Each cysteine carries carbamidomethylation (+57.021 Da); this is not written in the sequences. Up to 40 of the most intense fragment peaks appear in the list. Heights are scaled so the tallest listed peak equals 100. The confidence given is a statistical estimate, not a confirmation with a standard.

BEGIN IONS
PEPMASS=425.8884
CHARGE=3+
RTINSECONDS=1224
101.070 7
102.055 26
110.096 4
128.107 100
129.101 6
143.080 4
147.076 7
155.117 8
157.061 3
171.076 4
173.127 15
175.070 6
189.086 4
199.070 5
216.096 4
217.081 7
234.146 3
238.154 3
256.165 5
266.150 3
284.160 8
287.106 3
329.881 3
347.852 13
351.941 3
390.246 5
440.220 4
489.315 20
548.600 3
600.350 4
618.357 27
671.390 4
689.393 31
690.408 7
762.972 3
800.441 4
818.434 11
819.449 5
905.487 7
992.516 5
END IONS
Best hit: [+42.0106]-LQSSEAEVRSK
Estimated probability: 99%
Intensity explained: 78%
Backbone bonds with an ion: 7 of 10
Source protein: Ribosome-binding protein 1 (RRBP1, Q9P2E9)
Location: 922-932
Organism: Homo sapiens
Precursor neutral mass: 1274.643 Da
Matched peaks: imm Q at 101.070 | imm E at 102.055 | a1 at 128.107 | y1-H2O at 129.101 | SS-CO internal at 147.076 | SS-H2O internal at 157.061 | SS internal at 175.070 | SE-CO internal at 189.086 | SE-H2O internal at 199.070 | QS internal at 216.096 | SE internal at 217.081 | y2 at 234.146 | a2 at 256.165 | b2-H2O at 266.150 | b2 at 284.160 | y3 at 390.246 | b4-H2O at 440.220 | y4 at 489.315 | y5-H2O at 600.350 | y5 at 618.357 | y6-H2O at 671.390 | y6 at 689.393 | y7 at 818.434 | y9 at 992.516

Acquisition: The sample material stems from Homo sapiens. Cleaved with trypsin. Fragmentation was done with HCD.